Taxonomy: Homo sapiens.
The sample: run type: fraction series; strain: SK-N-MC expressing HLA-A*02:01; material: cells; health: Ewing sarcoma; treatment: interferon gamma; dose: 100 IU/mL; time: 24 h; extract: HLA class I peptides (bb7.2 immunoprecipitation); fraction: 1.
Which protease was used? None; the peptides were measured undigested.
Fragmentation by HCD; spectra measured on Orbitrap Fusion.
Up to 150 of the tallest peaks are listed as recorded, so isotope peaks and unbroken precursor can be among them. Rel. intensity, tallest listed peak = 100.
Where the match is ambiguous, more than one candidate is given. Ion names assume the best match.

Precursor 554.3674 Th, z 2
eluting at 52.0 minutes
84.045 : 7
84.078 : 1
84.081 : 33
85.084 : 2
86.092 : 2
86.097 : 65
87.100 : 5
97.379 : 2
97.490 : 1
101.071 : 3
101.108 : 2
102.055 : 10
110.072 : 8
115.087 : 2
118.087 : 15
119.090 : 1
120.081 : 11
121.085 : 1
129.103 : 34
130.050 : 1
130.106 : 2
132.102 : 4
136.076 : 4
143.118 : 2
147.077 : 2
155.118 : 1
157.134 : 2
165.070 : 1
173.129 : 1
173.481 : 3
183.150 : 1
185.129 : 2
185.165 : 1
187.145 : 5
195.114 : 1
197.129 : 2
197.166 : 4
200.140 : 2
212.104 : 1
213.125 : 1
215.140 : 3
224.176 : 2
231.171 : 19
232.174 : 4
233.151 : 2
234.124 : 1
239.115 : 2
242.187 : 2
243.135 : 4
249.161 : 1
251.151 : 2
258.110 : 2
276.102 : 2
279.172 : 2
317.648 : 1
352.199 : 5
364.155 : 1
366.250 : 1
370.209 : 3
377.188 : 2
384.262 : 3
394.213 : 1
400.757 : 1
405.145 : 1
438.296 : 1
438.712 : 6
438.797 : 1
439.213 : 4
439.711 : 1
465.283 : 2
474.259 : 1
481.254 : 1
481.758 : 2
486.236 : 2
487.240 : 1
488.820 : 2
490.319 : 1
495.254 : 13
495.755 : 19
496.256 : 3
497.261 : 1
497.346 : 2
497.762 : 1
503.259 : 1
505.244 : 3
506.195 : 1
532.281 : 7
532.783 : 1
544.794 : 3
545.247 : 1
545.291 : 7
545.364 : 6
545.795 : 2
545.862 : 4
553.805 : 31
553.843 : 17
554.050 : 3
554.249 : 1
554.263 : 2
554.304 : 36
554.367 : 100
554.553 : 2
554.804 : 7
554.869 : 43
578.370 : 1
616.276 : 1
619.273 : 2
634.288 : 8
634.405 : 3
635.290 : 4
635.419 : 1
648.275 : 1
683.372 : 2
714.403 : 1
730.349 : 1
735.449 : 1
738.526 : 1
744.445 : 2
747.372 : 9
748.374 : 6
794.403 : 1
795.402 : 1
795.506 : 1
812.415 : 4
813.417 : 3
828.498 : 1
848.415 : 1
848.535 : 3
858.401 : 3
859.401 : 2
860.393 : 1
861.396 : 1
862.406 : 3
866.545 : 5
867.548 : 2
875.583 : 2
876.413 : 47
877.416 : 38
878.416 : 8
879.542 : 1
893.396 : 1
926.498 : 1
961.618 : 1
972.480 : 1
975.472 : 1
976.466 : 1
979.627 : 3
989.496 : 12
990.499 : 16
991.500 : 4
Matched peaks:
132.102	y1 +L
233.151	y2 +T
370.209	y3 +H
795.506	y7
866.545	y8 +A
979.627	y9 +L
490.319	y9 2+
242.187	b2 +KL
384.262	b4 +AA
738.526	b7 +KLI
875.583	b8 +H
438.296	b8 2+
488.820	b9 2+ +T
215.140	y2-H2O
352.199	y3-H2O
465.283	y4-H2O
578.370	y5-H2O
848.535	y8-H2O
961.618	y9-H2O
224.176	b2-H2O
366.250	b4-H2O
101.108	a1
545.364	parent-H2O 2+
554.367	parent 2+
84.081	imm(K-NH3)
86.097	imm(L/I)
110.072	imm(H)
85.084	imm(K-NH3) isotope
87.100	imm(L/I) isotope
438.797	b8 2+ isotope
545.862	parent-H2O 2+ isotope
554.869	parent 2+ isotope
867.548	y8 isotope
Peptide call: KLAAKLIHTL
Est. probability: 0.99
Competing matches: none found
Elemental formula: C52H94N14O12
Monoisotopic mass: 1106.7176 Da
Intensity explained: 36%
Cleavages seen: 7 of 9
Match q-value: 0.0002
Protein's organism: Homo sapiens
Neutral mass: 1106.720 Da
Residues whose order the peaks leave open: K5-I7